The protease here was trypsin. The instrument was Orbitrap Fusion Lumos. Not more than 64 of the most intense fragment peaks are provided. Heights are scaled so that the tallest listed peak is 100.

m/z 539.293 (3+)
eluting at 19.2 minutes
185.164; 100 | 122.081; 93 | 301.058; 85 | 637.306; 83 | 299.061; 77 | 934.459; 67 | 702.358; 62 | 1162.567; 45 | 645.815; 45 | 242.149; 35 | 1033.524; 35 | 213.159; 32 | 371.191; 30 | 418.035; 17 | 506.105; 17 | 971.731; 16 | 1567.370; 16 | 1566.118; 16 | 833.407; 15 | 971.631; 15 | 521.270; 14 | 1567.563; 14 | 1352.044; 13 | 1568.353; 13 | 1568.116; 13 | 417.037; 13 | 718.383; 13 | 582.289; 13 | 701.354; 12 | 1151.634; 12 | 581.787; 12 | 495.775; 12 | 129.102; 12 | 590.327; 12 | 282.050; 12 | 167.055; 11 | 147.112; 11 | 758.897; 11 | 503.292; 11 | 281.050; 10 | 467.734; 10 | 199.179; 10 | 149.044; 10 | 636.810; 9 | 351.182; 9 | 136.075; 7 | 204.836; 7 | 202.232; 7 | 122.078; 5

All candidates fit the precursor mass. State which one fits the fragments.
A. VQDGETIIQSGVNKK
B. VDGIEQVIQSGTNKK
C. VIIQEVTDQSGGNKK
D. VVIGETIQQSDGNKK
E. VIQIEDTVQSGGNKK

Choice C, VIIQEVTDQSGGNKK. b and y ion matches: 2 for A, 2 for B, 14 for C, 2 for D and 10 for E.

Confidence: 99%
Fragment annotation:
185.16 a(2)
637.31 y(12)-NH3^2+
934.46 y(9)
702.36 y(13)^2+
1162.57 y(11)
645.82 y(12)^2+
242.15 internal IQ
1033.52 y(10)
213.16 b(2)
371.19 internal IQE
833.41 y(8)
718.38 y(7)
582.29 y(11)^2+ 13C
701.35 y(7)-NH3
581.79 y(11)^2+
129.10 y(1)-H2O
590.33 y(6)
147.11 y(1)
758.90 y(14)^2+
503.29 y(5)
467.73 y(9)^2+
636.81 y(12)-H2O^2+
351.18 y(7)-NH3^2+